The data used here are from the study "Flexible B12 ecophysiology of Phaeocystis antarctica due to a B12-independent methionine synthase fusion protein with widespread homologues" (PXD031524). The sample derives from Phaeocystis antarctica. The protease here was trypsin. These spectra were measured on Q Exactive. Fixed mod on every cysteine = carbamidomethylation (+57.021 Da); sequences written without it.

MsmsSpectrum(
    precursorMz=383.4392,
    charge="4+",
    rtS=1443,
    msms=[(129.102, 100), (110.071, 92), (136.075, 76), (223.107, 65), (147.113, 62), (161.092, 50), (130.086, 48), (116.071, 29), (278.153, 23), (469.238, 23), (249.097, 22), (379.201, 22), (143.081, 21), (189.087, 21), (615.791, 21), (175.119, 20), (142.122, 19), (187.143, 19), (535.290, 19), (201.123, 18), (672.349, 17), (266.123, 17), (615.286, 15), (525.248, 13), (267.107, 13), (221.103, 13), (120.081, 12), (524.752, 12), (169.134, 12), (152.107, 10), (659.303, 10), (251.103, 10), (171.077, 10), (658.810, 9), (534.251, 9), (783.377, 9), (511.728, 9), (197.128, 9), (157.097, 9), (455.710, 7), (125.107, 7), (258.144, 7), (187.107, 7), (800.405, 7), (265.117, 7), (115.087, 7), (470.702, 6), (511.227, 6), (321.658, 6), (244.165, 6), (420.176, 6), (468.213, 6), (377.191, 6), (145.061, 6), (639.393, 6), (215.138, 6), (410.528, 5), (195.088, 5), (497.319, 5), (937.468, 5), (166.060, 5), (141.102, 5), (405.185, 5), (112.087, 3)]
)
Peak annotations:
110.071  immonium H
129.102  y(1)-H2O
130.086  y(1)-NH3
136.075  immonium Y
147.113  y(1)
157.097  internal GV
161.092  internal TS-CO
171.077  internal TS-H2O
187.143  a(2)
189.087  internal TS
195.088  internal HG
197.128  b(2)-H2O
201.123  internal VT
215.138  b(2)
223.107  internal SY-CO
249.097  internal EH-H2O
251.103  internal SY
258.144  internal GVT
266.123  internal HQ
267.107  internal EH
278.153  y(2)
379.201  y(3)
410.528  y(10)+++
469.238  y(8)++
524.752  y(9)-H2O++
525.248  y(9)-NH3++
535.290  y(5)
615.286  y(10)++
615.791  y(10)++ isotope
658.810  y(11)++
672.349  y(6)
783.377  y(7)-NH3
800.405  y(7)
937.468  y(8)
ID: LTSYEHQHGVTMK
Certainty: 0.99
Mods: none; Calculated monoisotopic mass: 1529.7297 Da; Mass error: -1.3 ppm; Bond coverage: 9 of 12; Order not shown by the fragments: L1-T2, Y4-E5, G9-V10